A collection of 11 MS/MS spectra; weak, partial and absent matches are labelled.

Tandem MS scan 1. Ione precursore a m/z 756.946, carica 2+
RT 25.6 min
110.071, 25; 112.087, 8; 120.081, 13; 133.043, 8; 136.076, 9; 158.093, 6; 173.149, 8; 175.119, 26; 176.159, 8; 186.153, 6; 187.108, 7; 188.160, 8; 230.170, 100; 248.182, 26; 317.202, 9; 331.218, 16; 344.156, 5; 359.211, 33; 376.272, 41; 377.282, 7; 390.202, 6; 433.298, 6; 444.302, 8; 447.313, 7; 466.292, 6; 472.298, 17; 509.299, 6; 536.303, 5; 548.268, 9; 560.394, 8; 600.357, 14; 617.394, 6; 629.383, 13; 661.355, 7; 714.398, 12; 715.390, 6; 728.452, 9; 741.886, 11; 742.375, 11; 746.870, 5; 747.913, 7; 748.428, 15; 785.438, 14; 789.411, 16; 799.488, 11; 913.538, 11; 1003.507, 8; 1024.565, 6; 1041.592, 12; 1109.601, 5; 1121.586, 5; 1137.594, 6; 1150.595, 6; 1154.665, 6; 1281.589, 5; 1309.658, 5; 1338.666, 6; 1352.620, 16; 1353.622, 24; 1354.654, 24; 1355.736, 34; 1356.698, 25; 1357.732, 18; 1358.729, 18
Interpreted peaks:
tag ion	230.170
a1	331.218
b1	359.211
y1	376.272
a2	444.302
b2	472.298
b3	600.357
y4	629.383
b4	714.398
y5	728.452
precursor-NH3^2+	748.428
b5	785.438
y6	799.488
y7	913.538
y8-NH3	1024.565
y8	1041.592
y9	1154.665
Interpretation: [+229.1629]-EIQNAVN[-17.0265]GVK[+229.1629] - 70%

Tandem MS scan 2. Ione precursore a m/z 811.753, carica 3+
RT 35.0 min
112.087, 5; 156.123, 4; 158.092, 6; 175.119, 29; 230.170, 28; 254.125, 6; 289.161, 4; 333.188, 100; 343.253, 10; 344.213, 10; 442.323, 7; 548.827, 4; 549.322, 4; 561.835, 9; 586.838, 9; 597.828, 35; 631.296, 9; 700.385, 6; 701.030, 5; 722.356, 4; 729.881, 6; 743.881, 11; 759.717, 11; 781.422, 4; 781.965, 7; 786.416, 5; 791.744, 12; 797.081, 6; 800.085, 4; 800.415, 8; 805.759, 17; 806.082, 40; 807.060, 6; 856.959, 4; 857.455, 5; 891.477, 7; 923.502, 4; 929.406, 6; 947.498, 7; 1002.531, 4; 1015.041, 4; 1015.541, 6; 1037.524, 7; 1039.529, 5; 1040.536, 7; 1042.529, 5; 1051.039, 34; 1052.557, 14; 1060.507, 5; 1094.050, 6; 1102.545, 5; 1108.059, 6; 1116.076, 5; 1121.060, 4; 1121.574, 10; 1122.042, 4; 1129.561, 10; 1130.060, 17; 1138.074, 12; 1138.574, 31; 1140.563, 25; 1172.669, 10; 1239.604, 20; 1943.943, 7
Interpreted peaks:
imm. R-NH3	112.087
y1-NH3	158.092
y1	175.119
tag ion	230.170
y3	333.188
b1	344.213
b6^2+	597.828
b4	700.385
b8^2+	743.881
b9^2+	800.415
precursor-NH3^3+	806.082
b10^2+	856.959
b10^2+ isotope	857.455
y8	947.498
b13-NH3^2+	1042.529
b13^2+	1051.039
b15-H2O^2+	1121.060
b15^2+	1130.060
y10	1239.604
Interpretation: [+229.1629]-NLNEK[+229.1629]DYELLC[+57.0215]LDGTR and a sodium ion in place of a proton (+21.982 Da), position not fixed by the fragments - 90%

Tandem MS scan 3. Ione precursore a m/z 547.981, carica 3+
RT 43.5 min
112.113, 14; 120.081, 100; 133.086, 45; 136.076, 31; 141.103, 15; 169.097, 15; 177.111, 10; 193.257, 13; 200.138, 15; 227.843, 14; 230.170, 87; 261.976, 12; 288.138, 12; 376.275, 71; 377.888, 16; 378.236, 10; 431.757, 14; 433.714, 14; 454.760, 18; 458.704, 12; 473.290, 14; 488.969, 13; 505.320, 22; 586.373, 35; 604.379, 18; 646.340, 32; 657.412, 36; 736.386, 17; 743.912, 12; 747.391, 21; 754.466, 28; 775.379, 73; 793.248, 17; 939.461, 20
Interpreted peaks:
tag ion	230.170
y1	376.275
y2	473.290
y3	586.373
b3	646.340
y4	657.412
a4	747.391
y5	754.466
b4	775.379
Interpretation: [+229.1629]-TWEEIPALD[-18.0106]K[+229.1629] - 90%
Calculated mass: 1640.9180 Da
Intensity explained: 44%
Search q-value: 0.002

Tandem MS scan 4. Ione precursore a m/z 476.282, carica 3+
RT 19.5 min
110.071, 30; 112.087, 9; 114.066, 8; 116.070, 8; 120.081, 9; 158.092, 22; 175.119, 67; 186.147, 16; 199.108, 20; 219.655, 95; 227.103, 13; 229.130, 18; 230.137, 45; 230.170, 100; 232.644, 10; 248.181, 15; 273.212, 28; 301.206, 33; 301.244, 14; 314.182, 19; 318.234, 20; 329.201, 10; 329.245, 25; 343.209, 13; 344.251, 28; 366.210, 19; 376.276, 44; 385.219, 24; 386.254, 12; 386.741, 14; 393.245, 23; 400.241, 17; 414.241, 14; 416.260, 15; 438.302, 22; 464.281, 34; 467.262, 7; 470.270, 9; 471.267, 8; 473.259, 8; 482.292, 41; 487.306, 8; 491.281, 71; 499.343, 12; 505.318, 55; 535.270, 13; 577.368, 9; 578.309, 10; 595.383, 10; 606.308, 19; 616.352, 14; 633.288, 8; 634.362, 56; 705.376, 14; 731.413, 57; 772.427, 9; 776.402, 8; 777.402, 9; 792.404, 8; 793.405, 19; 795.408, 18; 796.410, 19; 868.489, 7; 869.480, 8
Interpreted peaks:
imm. H	110.071
tag ion	230.170
b2-H2O^2+	232.644
a1	301.244
y4^2+	366.210
y1	376.276
b2-H2O	464.281
b2	482.292
y2-H2O	487.306
y2	505.318
b3-H2O	577.368
y3-H2O	616.352
y3	634.362
y4	731.413
Interpretation: [+229.1629]-VH[+15.9949]LTPEEK[+229.1629] - 75%

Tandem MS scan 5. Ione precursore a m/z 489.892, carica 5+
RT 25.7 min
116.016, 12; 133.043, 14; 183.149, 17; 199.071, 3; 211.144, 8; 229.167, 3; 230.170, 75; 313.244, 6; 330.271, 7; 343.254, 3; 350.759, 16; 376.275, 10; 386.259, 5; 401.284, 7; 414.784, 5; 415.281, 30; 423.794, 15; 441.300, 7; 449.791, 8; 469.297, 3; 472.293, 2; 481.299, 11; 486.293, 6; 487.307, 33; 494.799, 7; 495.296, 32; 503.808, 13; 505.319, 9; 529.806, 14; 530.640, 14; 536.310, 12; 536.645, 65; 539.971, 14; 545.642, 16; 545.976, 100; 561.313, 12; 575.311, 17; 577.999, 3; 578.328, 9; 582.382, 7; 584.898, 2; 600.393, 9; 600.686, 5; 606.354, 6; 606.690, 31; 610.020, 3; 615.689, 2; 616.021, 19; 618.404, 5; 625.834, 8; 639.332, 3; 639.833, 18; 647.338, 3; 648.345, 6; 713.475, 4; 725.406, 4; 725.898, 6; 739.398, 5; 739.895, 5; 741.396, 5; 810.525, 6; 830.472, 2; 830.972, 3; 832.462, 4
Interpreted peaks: no ion series assigned
Interpretation: unassigned

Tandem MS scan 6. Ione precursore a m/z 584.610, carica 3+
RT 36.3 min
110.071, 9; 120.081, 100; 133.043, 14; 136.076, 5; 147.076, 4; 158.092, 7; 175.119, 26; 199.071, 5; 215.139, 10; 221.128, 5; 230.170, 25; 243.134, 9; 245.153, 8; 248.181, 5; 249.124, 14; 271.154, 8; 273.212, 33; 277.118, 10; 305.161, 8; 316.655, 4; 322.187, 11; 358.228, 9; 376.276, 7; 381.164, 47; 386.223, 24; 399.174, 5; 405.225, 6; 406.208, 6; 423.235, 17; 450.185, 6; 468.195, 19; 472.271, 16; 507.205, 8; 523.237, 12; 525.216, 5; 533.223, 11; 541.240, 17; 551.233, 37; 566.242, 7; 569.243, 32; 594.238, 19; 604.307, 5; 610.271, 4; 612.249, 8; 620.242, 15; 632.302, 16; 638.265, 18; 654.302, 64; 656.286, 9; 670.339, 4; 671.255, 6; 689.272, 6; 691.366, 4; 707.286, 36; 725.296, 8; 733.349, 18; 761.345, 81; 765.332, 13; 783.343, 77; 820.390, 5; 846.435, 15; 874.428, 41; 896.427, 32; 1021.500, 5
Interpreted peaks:
imm. F	120.081
imm. C(cam)	133.043
y1-NH3	158.092
y1	175.119
int. LE-CO	215.139
int. TF-CO	221.128
tag ion	230.170
int. LE	243.134
int. TF	249.124
y2-NH3	305.161
y2	322.187
b1	381.164
y3-H2O	405.225
y3-NH3	406.208
y3	423.235
b2-H2O	450.185
b2	468.195
b3-H2O	551.233
y4-NH3	566.242
b3	569.243
b4-H2O	638.265
y5	654.302
b5-H2O	725.296
y6-H2O	765.332
y6	783.343
y7	896.427
Interpretation: [+229.1629]-C[+47.9847]STSSLLEAC[+57.0215]TFR - 90%
Calculated mass: 1750.8069 Da
Intensity explained: 55%
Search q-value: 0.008

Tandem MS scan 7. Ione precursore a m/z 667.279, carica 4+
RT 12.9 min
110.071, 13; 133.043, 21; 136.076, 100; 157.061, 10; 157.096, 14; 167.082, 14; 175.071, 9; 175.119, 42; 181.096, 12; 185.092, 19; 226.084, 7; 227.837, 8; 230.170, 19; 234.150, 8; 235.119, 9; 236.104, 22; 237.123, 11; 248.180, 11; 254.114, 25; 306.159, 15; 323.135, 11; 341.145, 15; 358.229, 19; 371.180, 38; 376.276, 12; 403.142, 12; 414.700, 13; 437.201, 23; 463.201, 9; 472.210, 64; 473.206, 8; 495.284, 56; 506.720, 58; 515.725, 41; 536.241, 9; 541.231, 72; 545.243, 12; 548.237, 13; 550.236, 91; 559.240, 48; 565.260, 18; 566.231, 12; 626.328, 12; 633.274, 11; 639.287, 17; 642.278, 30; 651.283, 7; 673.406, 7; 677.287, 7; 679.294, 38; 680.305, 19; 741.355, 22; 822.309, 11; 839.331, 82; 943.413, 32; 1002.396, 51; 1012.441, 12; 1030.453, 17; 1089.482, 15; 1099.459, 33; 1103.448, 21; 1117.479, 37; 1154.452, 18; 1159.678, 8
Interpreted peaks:
imm. H	110.071
imm. C(cam)	133.043
imm. Y	136.076
int. SS-H2O	157.061
int. SP-CO	157.096
int. SP-H2O	167.082
int. SS	175.071
y1	175.119
int. SP	185.092
tag ion	230.170
y2	306.159
b1	358.229
b4^2+	371.180
int. C[+57.0215]NQ	403.142
b5^2+	414.700
y3	437.201
b6-H2O^2+	463.201
b6^2+	472.210
b2	495.284
b7-H2O^2+	506.720
b7^2+	515.725
y4-NH3	548.237
b8-H2O^2+	550.236
b8^2+	559.240
y4	565.260
b3	626.328
b10-H2O^2+	642.278
b10^2+	651.283
y5	679.294
b4	741.355
y6-NH3	822.309
y6	839.331
b6	943.413
y7	1002.396
b7-H2O	1012.441
b7	1030.453
a8	1089.482
b8-H2O	1099.459
y8	1103.448
b8	1117.479
y20^2+	1154.452
Interpretation: [+229.1629]-QHMDSDSSPSSSSTYC[+57.0215]NQMMR as its M+1 isotope - 99%
Calculated mass: 2664.0876 Da
Intensity explained: 79%
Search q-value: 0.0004

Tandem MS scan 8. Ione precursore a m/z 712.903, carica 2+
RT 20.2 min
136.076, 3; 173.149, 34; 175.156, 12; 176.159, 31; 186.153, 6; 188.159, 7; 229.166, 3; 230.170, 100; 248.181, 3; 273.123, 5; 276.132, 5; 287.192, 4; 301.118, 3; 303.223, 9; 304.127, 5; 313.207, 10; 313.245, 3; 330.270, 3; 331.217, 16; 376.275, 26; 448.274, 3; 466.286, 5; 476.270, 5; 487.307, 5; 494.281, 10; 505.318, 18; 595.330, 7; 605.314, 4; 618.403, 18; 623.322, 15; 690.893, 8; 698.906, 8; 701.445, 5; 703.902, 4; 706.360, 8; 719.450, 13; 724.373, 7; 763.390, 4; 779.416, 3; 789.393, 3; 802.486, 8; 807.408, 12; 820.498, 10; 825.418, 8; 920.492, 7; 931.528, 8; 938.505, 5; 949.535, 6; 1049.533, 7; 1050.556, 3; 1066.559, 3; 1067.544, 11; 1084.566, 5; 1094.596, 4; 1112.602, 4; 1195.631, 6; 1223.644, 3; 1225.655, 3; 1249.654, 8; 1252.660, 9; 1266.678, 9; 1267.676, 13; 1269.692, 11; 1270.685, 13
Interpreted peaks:
imm. Y	136.076
tag ion	230.170
a1	303.223
b1	331.217
y1	376.275
a2	466.286
b2-H2O	476.270
y2-H2O	487.307
b2	494.281
y2	505.318
a3	595.330
b3-H2O	605.314
y3	618.403
b3	623.322
y4	701.445
precursor-H2O^2+	703.902
b4-H2O	706.360
b4	724.373
a5	779.416
b5-H2O	789.393
y5	802.486
b5	807.408
b6	920.492
y6	931.528
b7	1049.533
y7	1094.596
Interpretation: [+229.1629]-TYETT[-18.0106]LEK[+229.1629] - 65%; alternatively [+229.1629]-TYET[-18.0106]TLEK[+229.1629] - 20%; alternatively [+229.1629]-TYE[-18.0106]TTLEK[+229.1629] - 5%

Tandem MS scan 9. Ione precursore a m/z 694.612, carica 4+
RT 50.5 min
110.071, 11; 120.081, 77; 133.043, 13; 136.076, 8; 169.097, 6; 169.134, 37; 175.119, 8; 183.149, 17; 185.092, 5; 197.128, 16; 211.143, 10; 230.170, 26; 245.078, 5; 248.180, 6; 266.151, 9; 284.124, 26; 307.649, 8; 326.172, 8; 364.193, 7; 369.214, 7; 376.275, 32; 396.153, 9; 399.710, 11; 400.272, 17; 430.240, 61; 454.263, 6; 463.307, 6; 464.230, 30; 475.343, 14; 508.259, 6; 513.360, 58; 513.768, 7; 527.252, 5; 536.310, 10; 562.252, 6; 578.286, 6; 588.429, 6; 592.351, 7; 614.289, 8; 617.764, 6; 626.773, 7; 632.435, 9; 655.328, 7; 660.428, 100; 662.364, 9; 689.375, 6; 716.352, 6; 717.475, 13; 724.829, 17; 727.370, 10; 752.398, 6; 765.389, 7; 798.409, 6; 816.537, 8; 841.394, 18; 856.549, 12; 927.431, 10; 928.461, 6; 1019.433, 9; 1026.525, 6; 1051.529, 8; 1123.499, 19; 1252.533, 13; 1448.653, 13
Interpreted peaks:
imm. H	110.071
imm. F	120.081
imm. C(cam)	133.043
int. PA	169.097
int. PV-CO	169.134
y1	175.119
int. PL-CO	183.149
int. PV	197.128
int. PL	211.143
tag ion	230.170
int. PVE	326.172
b2	400.272
y4	430.240
b3	513.360
y5	527.252
int. PLPVE	536.310
y10^2+	562.252
y11-H2O^2+	617.764
y11^2+	626.773
a4	632.435
b4	660.428
y13^2+	724.829
b6	856.549
y10	1123.499
y11	1252.533
y13	1448.653
Interpretation: [+229.1629]-GLLFPVC[+57.0215]TPLPVEGELC[+57.0215]HD[-18.0106]PASR - 35%; alternatively [+229.1629]-GLLFPVC[+57.0215]TPLPVEGE[-18.0106]LC[+57.0215]HDPASR - 5%

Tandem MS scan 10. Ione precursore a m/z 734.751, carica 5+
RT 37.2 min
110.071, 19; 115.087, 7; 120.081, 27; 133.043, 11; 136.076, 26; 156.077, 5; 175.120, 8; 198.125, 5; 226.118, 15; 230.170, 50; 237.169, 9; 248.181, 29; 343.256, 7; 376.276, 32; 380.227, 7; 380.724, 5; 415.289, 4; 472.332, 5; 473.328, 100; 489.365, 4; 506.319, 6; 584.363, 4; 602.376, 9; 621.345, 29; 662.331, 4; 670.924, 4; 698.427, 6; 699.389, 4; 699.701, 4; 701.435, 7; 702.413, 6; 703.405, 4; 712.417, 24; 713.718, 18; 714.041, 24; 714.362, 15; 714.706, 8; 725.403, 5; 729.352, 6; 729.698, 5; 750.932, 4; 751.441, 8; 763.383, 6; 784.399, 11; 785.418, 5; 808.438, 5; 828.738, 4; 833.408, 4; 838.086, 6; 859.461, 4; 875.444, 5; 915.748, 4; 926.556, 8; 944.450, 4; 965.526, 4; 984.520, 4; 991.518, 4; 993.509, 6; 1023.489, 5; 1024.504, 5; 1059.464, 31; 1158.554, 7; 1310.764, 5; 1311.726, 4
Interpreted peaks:
imm. F	120.081
imm. C(cam)	133.043
imm. Y	136.076
int. PQ-CO	198.125
int. PQ	226.118
tag ion	230.170
y2^2+	237.169
b1	343.256
y1	376.276
int. GK[+229.1629]	415.289
y2	473.328
b2	506.319
y3-H2O	584.363
y3	602.376
b3	621.345
y13^3+	662.331
y8^2+	670.924
y4	701.435
y9^2+	750.932
b4	784.399
y18^3+	838.086
y6	926.556
b5	944.450
b6	1059.464
b7	1158.554
Interpretation: [+229.1629]-LYDYC[+57.0215]DVPQC[+57.0215]AAPSFDC[+57.0215]GK[+229.1629]PQVEPK[+229.1629] with a calcium ion in place of two protons (+37.947 Da) (unlocalised) - 90%

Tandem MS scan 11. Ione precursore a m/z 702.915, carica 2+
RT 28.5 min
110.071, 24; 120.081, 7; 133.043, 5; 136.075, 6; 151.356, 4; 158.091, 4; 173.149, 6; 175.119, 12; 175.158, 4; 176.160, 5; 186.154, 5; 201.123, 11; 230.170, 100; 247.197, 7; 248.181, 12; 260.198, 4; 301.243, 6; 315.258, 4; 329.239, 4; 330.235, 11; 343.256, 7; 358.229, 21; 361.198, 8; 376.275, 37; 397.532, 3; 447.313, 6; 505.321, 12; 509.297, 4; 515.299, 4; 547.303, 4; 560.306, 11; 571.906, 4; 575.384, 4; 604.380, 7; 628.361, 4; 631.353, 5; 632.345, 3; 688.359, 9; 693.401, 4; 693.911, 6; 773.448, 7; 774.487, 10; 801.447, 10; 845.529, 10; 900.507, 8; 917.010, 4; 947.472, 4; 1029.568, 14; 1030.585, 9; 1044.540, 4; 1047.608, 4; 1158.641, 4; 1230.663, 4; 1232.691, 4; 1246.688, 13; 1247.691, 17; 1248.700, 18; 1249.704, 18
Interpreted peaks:
tag ion	230.170
a1	330.235
b1	358.229
y1	376.275
y2	505.321
y7-H2O^2+	515.299
b2	560.306
y3	604.380
b4	688.359
precursor-H2O^2+	693.911
a5	773.448
y5	774.487
b5	801.447
y6	845.529
b6	900.507
b7	1029.568
y7-NH3	1030.585
y7	1047.608
Interpretation: [+229.1629]-QW[+15.9949]AGLVEK[+229.1629] - 90%
Calculated mass: 1403.8178 Da
Intensity explained: 51%
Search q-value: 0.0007

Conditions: The sample analysed here came from Homo sapiens. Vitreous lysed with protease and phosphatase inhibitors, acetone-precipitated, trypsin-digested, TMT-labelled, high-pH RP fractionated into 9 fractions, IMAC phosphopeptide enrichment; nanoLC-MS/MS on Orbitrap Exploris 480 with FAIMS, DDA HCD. Recorded for this sample: material: vitreous humor. Digestion protease: trypsin. Mass spectrometer: Orbitrap Exploris 480. Fragmentation method: HCD.